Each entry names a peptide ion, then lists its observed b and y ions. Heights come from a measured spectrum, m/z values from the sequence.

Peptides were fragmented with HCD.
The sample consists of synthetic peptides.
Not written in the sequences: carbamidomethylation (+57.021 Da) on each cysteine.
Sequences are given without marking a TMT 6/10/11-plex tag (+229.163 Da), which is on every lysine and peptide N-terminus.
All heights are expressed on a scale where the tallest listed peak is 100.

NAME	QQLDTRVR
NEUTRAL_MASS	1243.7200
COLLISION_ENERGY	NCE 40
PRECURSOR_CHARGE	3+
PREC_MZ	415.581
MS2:
#1 175.12 <22.0%> y(1)
#2 215.65 <3.0%> y(3)^2
#3 266.17 <100.0%> y(4)^2
#4 274.19 <16.0%> y(2)
#5 323.69 <1.0%> y(5)^2
#6 358.23 <23.0%> b(1)
#7 444.26 <2.0%> y(7)^2
#8 486.29 <20.0%> b(2)
#9 531.34 <3.0%> y(4)
#10 599.37 <4.0%> b(3)
#11 714.40 <15.0%> b(4)

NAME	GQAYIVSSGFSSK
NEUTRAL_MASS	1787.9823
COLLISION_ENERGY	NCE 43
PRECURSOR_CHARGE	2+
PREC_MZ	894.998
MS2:
#1 287.19 <38.0%> b(1)
#2 376.28 <24.0%> y(1)
#3 415.25 <83.0%> b(2)
#4 463.31 <19.0%> y(2)
#5 486.29 <89.0%> b(3)
#6 550.34 <20.0%> y(3)
#7 649.35 <100.0%> b(4)
#8 697.41 <5.0%> y(4)
#9 754.43 <10.0%> y(5)
#10 762.43 <39.0%> b(5)
#11 841.46 <9.0%> y(6)
#12 861.50 <15.0%> b(6)
#13 928.49 <15.0%> y(7)
#14 948.54 <5.0%> b(7)
#15 1027.56 <8.0%> y(8)
#16 1092.59 <2.0%> b(9)
#17 1140.65 <3.0%> y(9)
#18 1303.71 <2.0%> y(10)

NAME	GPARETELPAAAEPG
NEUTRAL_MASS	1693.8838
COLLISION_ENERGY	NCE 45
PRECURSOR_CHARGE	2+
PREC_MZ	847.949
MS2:
#1 173.09 <100.0%> y(2)
#2 287.19 <12.0%> b(1)
#3 384.24 <1.0%> b(2)
#4 455.28 <7.0%> b(3)
#5 485.76 <41.0%> b(7)^2
#6 542.30 <18.0%> b(8)^2
#7 590.83 <35.0%> b(9)^2
#8 611.38 <3.0%> b(4)
#9 626.35 <29.0%> b(10)^2
#10 661.87 <7.0%> b(11)^2
#11 740.43 <1.0%> b(5)
#12 841.47 <2.0%> b(6)
#13 970.52 <14.0%> b(7)
#14 1083.60 <6.0%> b(8)
#15 1251.69 <2.0%> b(10)
#16 1322.73 <1.0%> b(11)

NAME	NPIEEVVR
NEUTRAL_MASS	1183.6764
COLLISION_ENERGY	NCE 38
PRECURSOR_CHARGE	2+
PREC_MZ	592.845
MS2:
#1 175.12 <82.0%> y(1)
#2 274.19 <7.0%> y(2)
#3 344.21 <100.0%> b(1)
#4 373.26 <28.0%> y(3)
#5 421.24 <3.0%> y(7)^2
#6 441.27 <7.0%> b(2)
#7 502.30 <28.0%> y(4)
#8 554.35 <23.0%> b(3)
#9 631.34 <10.0%> y(5)
#10 683.39 <39.0%> b(4)
#11 744.43 <6.0%> y(6)
#12 812.44 <72.0%> b(5)
#13 841.48 <89.0%> y(7)
#14 911.50 <33.0%> b(6)
#15 1010.57 <12.0%> b(7)

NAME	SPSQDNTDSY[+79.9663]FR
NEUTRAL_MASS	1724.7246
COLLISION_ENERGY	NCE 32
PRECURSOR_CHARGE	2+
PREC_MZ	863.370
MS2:
#1 175.12 <28.0%> y(1)
#2 317.20 <100.0%> b(1)
#3 322.19 <6.0%> y(2)
#4 414.26 <2.0%> b(2)
#5 501.29 <8.0%> b(3)
#6 565.22 <4.0%> y(3)
#7 629.35 <10.0%> b(4)
#8 652.25 <74.0%> y(4)
#9 705.27 <15.0%> y(11)^2
#10 744.37 <48.0%> b(5)
#11 767.28 <7.0%> y(5)
#12 858.42 <9.0%> b(6)
#13 868.32 <6.0%> y(6)
#14 959.46 <5.0%> b(7)
#15 982.37 <34.0%> y(7)
#16 1074.49 <34.0%> b(8)
#17 1097.39 <7.0%> y(8)
#18 1161.52 <3.0%> b(9)
#19 1312.48 <6.0%> y(10)
#20 1404.55 <2.0%> b(10)
#21 1409.54 <33.0%> y(11)
#22 1551.62 <6.0%> b(11)

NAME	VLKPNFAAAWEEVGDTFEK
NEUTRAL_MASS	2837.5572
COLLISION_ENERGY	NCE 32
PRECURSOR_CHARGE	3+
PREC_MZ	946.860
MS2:
#1 329.24 <9.8%> b(1)
#2 376.28 <22.9%> y(1)
#3 400.29 <18.0%> b(3)^2
#4 442.32 <4.9%> b(2)
#5 505.32 <16.4%> y(2)
#6 505.84 <8.2%> b(5)^2
#7 512.78 <1.6%> y(7)^2
#8 579.38 <16.4%> b(6)^2
#9 614.89 <39.4%> b(7)^2
#10 650.41 <60.6%> b(8)^2
#11 652.39 <18.0%> y(3)
#12 685.93 <100.0%> b(9)^2
#13 753.43 <31.2%> y(4)
#14 778.97 <27.9%> b(10)^2
#15 799.58 <16.4%> b(3)
#16 843.49 <44.3%> b(11)^2
#17 868.46 <13.1%> y(5)
#18 908.01 <55.8%> b(12)^2
#19 925.48 <60.6%> y(6)
#20 957.55 <21.3%> b(13)^2
#21 986.06 <6.6%> b(14)^2
#22 1024.55 <18.0%> y(7)
#23 1043.57 <9.8%> b(15)^2
#24 1153.59 <13.1%> y(8)
#25 1228.78 <3.3%> b(7)
#26 1255.67 <1.6%> y(18)^2
#27 1282.64 <11.5%> y(9)
#28 1299.82 <3.3%> b(8)
#29 1370.86 <4.9%> b(9)
#30 1468.72 <4.9%> y(10)
#31 1539.75 <1.6%> y(11)

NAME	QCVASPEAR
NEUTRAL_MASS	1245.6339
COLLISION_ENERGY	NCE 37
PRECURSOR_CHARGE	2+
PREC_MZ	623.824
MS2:
#1 175.12 <56.0%> y(1)
#2 246.16 <100.0%> y(2)
#3 358.23 <28.0%> b(1)
#4 472.25 <9.0%> y(4)
#5 518.26 <30.0%> b(2)
#6 559.28 <6.0%> y(5)
#7 617.33 <29.0%> b(3)
#8 630.32 <15.0%> y(6)
#9 688.36 <40.0%> b(4)
#10 729.39 <13.0%> y(7)
#11 775.40 <54.0%> b(5)
#12 889.42 <39.0%> y(8)
#13 1001.49 <51.0%> b(7)
#14 1072.53 <18.0%> b(8)

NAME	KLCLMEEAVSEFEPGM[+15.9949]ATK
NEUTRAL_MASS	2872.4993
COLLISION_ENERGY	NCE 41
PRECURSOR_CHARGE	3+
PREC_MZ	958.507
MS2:
#1 294.22 <1.0%> b(1)^2
#2 350.76 <2.0%> b(2)^2
#3 376.28 <22.0%> y(1)
#4 425.24 <4.0%> y(6)^2
#5 430.78 <17.0%> b(3)^2
#6 477.32 <23.0%> y(2)
#7 487.32 <18.0%> b(4)^2
#8 548.36 <23.0%> y(3)
#9 552.84 <24.0%> b(5)^2
#10 587.43 <12.0%> b(1)
#11 617.36 <55.0%> b(6)^2
#12 681.88 <100.0%> b(7)^2
#13 695.40 <2.0%> y(4)
#14 700.51 <5.0%> b(2)
#15 717.40 <66.0%> b(8)^2
#16 752.42 <6.0%> y(5)
#17 766.93 <10.0%> b(9)^2
#18 810.45 <5.0%> b(10)^2
#19 849.47 <13.0%> y(6)
#20 860.54 <9.0%> b(3)
#21 874.97 <2.0%> b(11)^2
#22 973.63 <9.0%> b(4)
#23 978.51 <2.0%> y(7)
#24 1104.67 <7.0%> b(5)
#25 1125.58 <1.0%> y(8)
#26 1233.71 <9.0%> b(6)
#27 1362.75 <12.0%> b(7)
#28 1433.79 <9.0%> b(8)
#29 1532.86 <4.0%> b(9)

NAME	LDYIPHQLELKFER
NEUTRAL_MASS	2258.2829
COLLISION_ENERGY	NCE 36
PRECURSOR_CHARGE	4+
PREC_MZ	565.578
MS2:
#1 175.12 <18.0%> y(1)
#2 304.16 <2.0%> y(2)
#3 343.25 <4.0%> b(1)
#4 404.75 <2.0%> y(4)^2
#5 451.23 <3.0%> y(3)
#6 458.28 <63.0%> b(2)
#7 461.29 <10.0%> y(5)^2
#8 476.94 <24.0%> y(9)^3
#9 484.77 <8.0%> b(6)^2
#10 509.29 <26.0%> y(10)^3
#11 525.81 <12.0%> y(6)^2
#12 548.80 <7.0%> b(7)^2
#13 582.35 <46.0%> y(7)^2
#14 603.69 <3.0%> b(11)^3
#15 605.35 <2.0%> b(8)^2
#16 621.34 <100.0%> b(3)
#17 646.38 <72.0%> y(8)^2
#18 669.87 <2.0%> b(9)^2
#19 695.73 <2.0%> b(13)^3
#20 714.91 <41.0%> y(9)^2
#21 734.43 <73.0%> b(4)
#22 763.44 <61.0%> y(10)^2
#23 808.49 <1.0%> y(4)
#24 831.48 <2.0%> b(5)
#25 921.57 <3.0%> y(5)
#26 959.03 <1.0%> y(13)^2
#27 968.54 <3.0%> b(6)
#28 1050.61 <3.0%> y(6)
#29 1163.70 <4.0%> y(7)
#30 1291.76 <4.0%> y(8)

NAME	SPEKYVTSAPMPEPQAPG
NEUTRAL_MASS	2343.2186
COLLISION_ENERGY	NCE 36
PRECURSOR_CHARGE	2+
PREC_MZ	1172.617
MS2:
#1 173.09 <39.0%> y(2)
#2 244.13 <27.0%> y(3)
#3 317.20 <22.0%> b(1)
#4 469.24 <45.0%> y(5)
#5 543.30 <29.0%> b(3)
#6 695.34 <12.0%> y(7)
#7 711.41 <100.0%> b(9)^2
#8 759.93 <21.0%> b(10)^2
#9 825.45 <61.0%> b(11)^2
#10 900.56 <29.0%> b(4)
#11 938.50 <33.0%> b(13)^2
#12 1063.62 <37.0%> b(5)
#13 1162.69 <26.0%> b(6)
#14 1263.73 <20.0%> b(7)
#15 1350.77 <35.0%> b(8)
#16 1421.80 <48.0%> b(9)
#17 1649.90 <16.0%> b(11)

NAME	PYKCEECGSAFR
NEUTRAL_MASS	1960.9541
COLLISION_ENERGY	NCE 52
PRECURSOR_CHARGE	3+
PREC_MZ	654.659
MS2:
#1 175.12 <100.0%> y(1)
#2 322.19 <13.0%> y(2)
#3 327.22 <3.0%> b(1)
#4 393.22 <9.0%> y(3)
#5 424.28 <19.0%> b(3)^2
#6 480.26 <5.0%> y(4)
#7 490.29 <28.0%> b(2)
#8 504.29 <8.0%> b(4)^2
#9 537.28 <14.0%> y(5)
#10 568.81 <9.0%> b(5)^2
#11 633.33 <7.0%> b(6)^2
#12 697.31 <14.0%> y(6)
#13 713.35 <3.0%> b(7)^2
#14 741.86 <1.0%> b(8)^2
#15 826.35 <8.0%> y(7)
#16 955.39 <3.0%> y(8)
#17 1115.42 <5.0%> y(9)

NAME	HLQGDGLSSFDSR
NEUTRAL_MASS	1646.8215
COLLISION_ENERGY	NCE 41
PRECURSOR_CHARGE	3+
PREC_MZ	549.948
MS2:
#1 175.12 <20.0%> y(1)
#2 184.12 <6.0%> b(1)^2
#3 240.66 <5.0%> b(2)^2
#4 262.15 <79.0%> y(2)
#5 304.69 <14.0%> b(3)^2
#6 333.20 <6.0%> b(4)^2
#7 367.23 <100.0%> b(1)
#8 377.18 <8.0%> y(3)
#9 390.71 <10.0%> b(5)^2
#10 419.22 <9.0%> b(6)^2
#11 480.31 <43.0%> b(2)
#12 524.25 <10.0%> y(4)
#13 608.37 <10.0%> b(3)
#14 611.28 <16.0%> y(5)
#15 665.39 <3.0%> b(4)
#16 698.31 <52.0%> y(6)
#17 780.42 <13.0%> b(5)
#18 811.39 <5.0%> y(7)
#19 837.44 <21.0%> b(6)
#20 868.42 <17.0%> y(8)
#21 1040.46 <7.0%> y(10)

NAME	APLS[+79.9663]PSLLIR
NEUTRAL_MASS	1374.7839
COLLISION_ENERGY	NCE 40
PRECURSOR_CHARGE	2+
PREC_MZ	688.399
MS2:
#1 175.12 <44.0%> y(1)
#2 288.20 <10.0%> y(2)
#3 301.21 <100.0%> b(1)
#4 398.26 <5.0%> b(2)
#5 401.29 <9.0%> y(3)
#6 511.34 <9.0%> b(3)
#7 514.37 <7.0%> y(4)
#8 698.46 <60.0%> y(6)